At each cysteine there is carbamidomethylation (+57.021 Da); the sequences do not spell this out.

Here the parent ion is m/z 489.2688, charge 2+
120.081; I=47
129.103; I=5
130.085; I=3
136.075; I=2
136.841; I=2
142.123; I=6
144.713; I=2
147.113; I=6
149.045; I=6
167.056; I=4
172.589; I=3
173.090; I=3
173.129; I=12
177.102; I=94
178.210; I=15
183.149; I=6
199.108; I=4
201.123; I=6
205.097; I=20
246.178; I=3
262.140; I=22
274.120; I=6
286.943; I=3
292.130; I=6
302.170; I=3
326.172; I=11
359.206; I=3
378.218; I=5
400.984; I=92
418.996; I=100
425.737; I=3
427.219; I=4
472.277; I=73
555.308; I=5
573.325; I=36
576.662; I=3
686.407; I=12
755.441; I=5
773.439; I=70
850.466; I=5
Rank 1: GFSLTPIDK
ID confidence: 99%
Calculated monoisotopic mass: 976.5229 Da
Explained intensity: 63%
Backbone bonds with an ion: 6 of 8
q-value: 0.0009
Ions assigned:
120.081; I=47 = immonium F
129.103; I=5 = y1-18
130.085; I=3 = y1-17
136.075; I=2 = ?
136.841; I=2 = ?
142.123; I=6 = ?
144.713; I=2 = ?
147.113; I=6 = y1
149.045; I=6 = ?
167.056; I=4 = ?
172.589; I=3 = ?
173.090; I=3 = ?
173.129; I=12 = int SL-28
177.102; I=94 = a2
178.210; I=15 = ?
183.149; I=6 = ?
199.108; I=4 = int TP
201.123; I=6 = int SL
205.097; I=20 = b2
246.178; I=3 = ?
262.140; I=22 = y2
274.120; I=6 = b3-18
286.943; I=3 = ?
292.130; I=6 = b3
302.170; I=3 = int SLT
326.172; I=11 = int PID
359.206; I=3 = ?
378.218; I=5 = y7-18^2
400.984; I=92 = ?
418.996; I=100 = ?
425.737; I=3 = ?
427.219; I=4 = int TPID
472.277; I=73 = y4
555.308; I=5 = y5-18
573.325; I=36 = y5
576.662; I=3 = ?
686.407; I=12 = y6
755.441; I=5 = ?
773.439; I=70 = y7
850.466; I=5 = ?

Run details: Species listed for the study: Spodoptera frugiperda and Trichoplusia ni. Recorded for this sample: strain: High Five; material: cells; extract: tryptic peptides, high pH reversed-phase prefractionated; method: MaxQuant Andromeda peak list, HCD FTMS. The protease used was trypsin. Multiply charged fragments may be listed at their singly charged m/z, since the data were charge-deconvoluted.